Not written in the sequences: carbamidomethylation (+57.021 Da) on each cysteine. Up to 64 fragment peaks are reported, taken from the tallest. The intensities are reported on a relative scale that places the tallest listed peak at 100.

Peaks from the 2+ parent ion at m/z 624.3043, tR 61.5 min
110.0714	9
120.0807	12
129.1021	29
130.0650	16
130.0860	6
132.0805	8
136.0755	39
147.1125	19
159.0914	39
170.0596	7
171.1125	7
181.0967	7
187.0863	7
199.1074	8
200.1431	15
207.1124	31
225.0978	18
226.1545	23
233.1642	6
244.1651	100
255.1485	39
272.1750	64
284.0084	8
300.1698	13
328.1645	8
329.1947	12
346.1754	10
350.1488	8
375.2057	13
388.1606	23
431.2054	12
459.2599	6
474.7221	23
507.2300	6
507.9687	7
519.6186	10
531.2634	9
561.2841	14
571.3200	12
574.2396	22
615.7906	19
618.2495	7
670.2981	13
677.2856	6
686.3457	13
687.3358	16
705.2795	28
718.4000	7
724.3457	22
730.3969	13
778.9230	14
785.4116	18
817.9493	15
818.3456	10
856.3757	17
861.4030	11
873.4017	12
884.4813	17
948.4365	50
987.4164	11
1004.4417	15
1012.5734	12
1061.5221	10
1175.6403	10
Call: WLSHYWMPK (99%)
Theoretical neutral mass: 1246.5957 Da; Precursor mass error: -1.4 ppm; Share of listed intensity explained: 58%; Bonds covered: 8 of 8; Source protein: Asparagine synthetase [glutamine-hydrolyzing] (ASNS, P08243); Location: 532-540; Taxon: Homo sapiens; Neutral mass: 1246.594 Da
Annotation:
  147.1125 y1
  244.1651 y2
  375.2057 y3
  561.2841 y4
  724.3457 y5
  861.4030 y6
  431.2054 y6++
  948.4365 y7
  474.7221 y7++
  1061.5221 y8
  531.2634 y8++
  300.1698 b2
  873.4017 b6
  1004.4417 b7
  129.1021 y1-H2O
  130.0860 y1-NH3
  226.1545 y2-H2O
  272.1750 a2
  615.7906 precursor-NH3++
  225.0978 internal-SH
  350.1488 internal-YW
  388.1606 internal-SHY
  574.2396 internal-SHYW
  618.2495 internal-HYWM
  110.0714 immonium H
  136.0755 immonium Y
  159.0914 immonium W

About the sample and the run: The origin of the sample is Homo sapiens. MS/MS fragmentation: HCD.